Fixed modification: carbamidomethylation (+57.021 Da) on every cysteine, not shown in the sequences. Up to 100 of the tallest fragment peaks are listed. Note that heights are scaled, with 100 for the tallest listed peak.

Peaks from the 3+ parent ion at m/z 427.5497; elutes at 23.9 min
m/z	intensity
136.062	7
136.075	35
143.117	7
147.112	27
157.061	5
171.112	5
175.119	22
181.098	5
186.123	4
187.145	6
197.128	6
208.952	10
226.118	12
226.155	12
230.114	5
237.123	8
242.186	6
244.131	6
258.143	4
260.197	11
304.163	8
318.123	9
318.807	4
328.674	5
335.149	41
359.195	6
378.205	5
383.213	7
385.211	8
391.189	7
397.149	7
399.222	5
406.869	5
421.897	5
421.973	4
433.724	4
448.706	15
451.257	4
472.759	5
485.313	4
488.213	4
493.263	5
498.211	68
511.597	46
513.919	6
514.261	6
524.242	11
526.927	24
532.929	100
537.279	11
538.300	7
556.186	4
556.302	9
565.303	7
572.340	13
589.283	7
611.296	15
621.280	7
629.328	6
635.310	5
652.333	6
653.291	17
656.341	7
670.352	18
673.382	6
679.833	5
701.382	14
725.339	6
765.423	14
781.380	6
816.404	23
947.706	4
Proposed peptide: KPTQTNIYCR, 99%
Chemical formula: C54H89N17O17S
Error: -5.5 ppm
Matched intensity: 31%
Residues whose order the peaks leave open: K1-P2, T3-T5
Peak identities:
136.075 → Y immonium
175.119 → y1
226.155 → b2
318.123 → y2-NH3
335.149 → y2
383.213 → b7-H2O(2+)
498.211 → y3
538.300 → b5-H2O
556.302 → b5
611.296 → y4
670.352 → b6
725.339 → y5
765.423 → b7-H2O

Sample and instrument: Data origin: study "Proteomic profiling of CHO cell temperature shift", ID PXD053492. The origin of the sample is Cricetulus griseus. Cells were lysed in RIPA buffer with sonication, then digested with trypsin by semi-automated SP3. Peptides were separated by nano C18 reversed-phase LC with a 150 min gradient and analysed by Orbitrap DDA (top 20 HCD) in positive mode. Digestion: trypsin. Recorded with HCD fragmentation (instrument: Orbitrap Eclipse).